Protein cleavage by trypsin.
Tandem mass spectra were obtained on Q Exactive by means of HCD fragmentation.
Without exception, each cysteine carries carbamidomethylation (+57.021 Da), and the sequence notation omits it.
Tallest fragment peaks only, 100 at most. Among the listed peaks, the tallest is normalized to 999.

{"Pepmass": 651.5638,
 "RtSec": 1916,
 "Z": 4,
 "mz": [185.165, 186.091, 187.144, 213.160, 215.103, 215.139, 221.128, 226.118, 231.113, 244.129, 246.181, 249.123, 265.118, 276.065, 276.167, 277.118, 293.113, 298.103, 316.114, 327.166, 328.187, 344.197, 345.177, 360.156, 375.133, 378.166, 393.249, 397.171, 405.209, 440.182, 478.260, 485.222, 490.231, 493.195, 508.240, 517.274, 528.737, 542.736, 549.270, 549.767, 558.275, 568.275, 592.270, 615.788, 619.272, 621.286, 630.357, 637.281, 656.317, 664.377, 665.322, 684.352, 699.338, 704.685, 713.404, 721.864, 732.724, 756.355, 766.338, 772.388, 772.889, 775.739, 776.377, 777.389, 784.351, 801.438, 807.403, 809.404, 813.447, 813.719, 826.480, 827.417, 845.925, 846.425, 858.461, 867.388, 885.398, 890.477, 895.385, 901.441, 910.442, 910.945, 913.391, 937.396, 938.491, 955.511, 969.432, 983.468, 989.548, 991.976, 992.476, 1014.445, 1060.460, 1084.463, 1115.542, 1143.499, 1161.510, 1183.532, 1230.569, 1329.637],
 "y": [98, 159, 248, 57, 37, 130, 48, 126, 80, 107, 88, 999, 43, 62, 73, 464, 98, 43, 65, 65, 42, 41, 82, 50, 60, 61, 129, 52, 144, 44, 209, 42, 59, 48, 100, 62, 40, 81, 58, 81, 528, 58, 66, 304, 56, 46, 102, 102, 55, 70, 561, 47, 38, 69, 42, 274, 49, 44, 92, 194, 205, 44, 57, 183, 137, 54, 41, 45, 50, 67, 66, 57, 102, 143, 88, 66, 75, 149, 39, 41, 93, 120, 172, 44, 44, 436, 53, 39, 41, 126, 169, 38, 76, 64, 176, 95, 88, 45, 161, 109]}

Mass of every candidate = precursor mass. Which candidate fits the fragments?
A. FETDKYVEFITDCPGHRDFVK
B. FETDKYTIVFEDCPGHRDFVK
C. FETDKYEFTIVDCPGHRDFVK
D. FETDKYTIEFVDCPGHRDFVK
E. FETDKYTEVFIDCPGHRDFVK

Candidate C: FETDKYEFTIVDCPGHRDFVK. Matched b and y ions stand at 19 for A, 21 for B, 27 for C, 22 for D and 21 for E.

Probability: 99%
Assigned peaks: {"185.165": "int(IV-CO)", "187.144": "int(TI-CO)", "213.160": "int(IV)", "215.103": "int(VD)", "215.139": "int(TI)", "244.129": "int(DK)", "246.181": "y2", "249.123": "a2", "265.118": "int(YE-CO)", "276.065": "int(DC)", "277.118": "b2", "293.113": "int(YE)", "327.166": "int(TDK-H2O)", "328.187": "int(IVD)", "345.177": "int(TDK)", "360.156": "b3-H2O", "375.133": "int(VDC)", "378.166": "b3", "393.249": "y3", "440.182": "int(YEF)", "478.260": "y8 2+", "493.195": "b4", "508.240": "int(TDKY)", "549.270": "y9-H2O 2+", "549.767": "y9-NH3 2+", "558.275": "y9 2+", "568.275": "int(KYEF)", "615.788": "y10 2+", "621.286": "b5", "656.317": "y11-H2O 2+", "664.377": "y5", "665.322": "y11 2+", "721.864": "y12 2+", "756.355": "a6", "766.338": "b6-H2O", "772.388": "y13 2+", "772.889": "y13 2+ isotope", "776.377": "y19 3+", "784.351": "b6", "801.438": "y6", "845.925": "y14 2+", "846.425": "y14 2+ isotope", "858.461": "y7", "885.398": "a7", "895.385": "b7-H2O", "901.441": "y15-H2O 2+", "910.442": "y15 2+", "910.945": "y15 2+ isotope", "913.391": "b7", "938.491": "y8-NH3", "955.511": "y8", "983.468": "y16-NH3 2+", "991.976": "y16 2+", "992.476": "y16 2+ isotope", "1060.460": "b8", "1115.542": "y9", "1143.499": "b9-H2O", "1161.510": "b9", "1230.569": "y10", "1329.637": "y11"}